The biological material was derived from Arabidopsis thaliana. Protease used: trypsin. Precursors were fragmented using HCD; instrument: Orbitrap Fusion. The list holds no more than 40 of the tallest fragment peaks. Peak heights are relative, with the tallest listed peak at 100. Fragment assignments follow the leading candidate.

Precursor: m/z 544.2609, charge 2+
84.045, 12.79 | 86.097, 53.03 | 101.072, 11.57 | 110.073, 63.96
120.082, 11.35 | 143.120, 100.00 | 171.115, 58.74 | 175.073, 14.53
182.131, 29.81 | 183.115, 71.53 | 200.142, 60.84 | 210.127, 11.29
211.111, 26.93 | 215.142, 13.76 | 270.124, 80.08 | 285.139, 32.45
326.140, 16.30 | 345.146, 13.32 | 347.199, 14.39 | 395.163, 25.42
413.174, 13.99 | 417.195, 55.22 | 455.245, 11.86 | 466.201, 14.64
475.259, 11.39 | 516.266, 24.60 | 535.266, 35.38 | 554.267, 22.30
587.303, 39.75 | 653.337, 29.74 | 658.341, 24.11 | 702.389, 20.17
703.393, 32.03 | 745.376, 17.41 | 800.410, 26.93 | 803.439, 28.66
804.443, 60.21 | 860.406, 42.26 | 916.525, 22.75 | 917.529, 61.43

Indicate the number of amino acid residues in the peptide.
The peptide has 10 residues.

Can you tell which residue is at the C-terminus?
Asparagine (N)

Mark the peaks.
270.124 y2, 417.195 y3, 516.266 y4, 587.303 y5, 658.341 y6, 745.376 y7, 860.406 y8, 210.127 b2-H2O, 211.111 b2-NH3, 326.140 b3-NH3, 413.174 b4-NH3, 554.267 b6-H2O, 653.337 b7-H2O, 800.410 b8-H2O, 101.072 a1, 200.142 a2, 535.266 prec-H2O^2, 143.120 int AV-CO, 171.115 int AV, 285.139 int FH, 345.146 int DSAA, 455.245 int AVFH, 84.045 immonium Q-NH3, 110.073 immonium H, 120.082 immonium F

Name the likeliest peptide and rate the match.
QVDSAAVFHN
Probability: 99%
Next best: none

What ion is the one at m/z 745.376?
m/z 745.376 is identified as y7, representing the last 7 residues (SAAVFHN), charge 1+.